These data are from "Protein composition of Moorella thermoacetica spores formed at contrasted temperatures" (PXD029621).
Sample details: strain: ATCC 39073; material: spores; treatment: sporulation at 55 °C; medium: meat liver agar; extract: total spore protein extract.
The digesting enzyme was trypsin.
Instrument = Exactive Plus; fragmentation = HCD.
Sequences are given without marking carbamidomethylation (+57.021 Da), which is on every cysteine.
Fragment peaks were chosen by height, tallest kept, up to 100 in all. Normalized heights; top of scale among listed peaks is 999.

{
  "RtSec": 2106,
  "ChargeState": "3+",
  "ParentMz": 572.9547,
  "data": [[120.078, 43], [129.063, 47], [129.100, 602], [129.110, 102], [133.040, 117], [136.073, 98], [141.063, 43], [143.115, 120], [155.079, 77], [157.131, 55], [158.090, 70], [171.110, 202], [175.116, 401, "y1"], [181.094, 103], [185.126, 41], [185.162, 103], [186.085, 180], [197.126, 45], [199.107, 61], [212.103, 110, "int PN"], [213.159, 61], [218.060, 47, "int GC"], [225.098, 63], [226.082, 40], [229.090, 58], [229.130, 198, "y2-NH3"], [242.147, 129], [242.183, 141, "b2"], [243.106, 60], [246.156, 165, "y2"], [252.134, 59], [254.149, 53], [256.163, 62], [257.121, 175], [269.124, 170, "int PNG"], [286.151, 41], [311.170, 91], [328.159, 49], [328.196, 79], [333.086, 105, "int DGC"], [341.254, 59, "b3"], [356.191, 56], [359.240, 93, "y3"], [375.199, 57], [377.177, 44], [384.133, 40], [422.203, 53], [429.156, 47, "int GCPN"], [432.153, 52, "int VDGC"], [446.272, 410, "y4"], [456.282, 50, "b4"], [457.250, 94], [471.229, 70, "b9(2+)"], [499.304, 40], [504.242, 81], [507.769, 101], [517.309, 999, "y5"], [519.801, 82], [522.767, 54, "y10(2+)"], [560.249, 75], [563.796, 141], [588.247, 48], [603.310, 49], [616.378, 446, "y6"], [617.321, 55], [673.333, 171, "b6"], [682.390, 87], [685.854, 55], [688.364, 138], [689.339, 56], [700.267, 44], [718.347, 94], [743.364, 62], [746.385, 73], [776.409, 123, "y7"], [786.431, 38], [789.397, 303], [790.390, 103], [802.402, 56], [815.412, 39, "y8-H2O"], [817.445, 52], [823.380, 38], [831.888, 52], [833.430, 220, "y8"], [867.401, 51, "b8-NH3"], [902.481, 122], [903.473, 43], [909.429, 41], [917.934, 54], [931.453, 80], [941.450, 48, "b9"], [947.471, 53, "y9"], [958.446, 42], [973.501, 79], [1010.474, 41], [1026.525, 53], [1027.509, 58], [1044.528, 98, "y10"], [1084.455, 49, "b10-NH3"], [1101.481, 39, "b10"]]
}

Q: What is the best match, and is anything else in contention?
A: IKVDGCPNGCVASIAR
Probability: 99%
Not ruled out: none close

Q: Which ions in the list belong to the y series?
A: y1, y2, y3, y4, y5, y6, y7, y8, y9 and y10.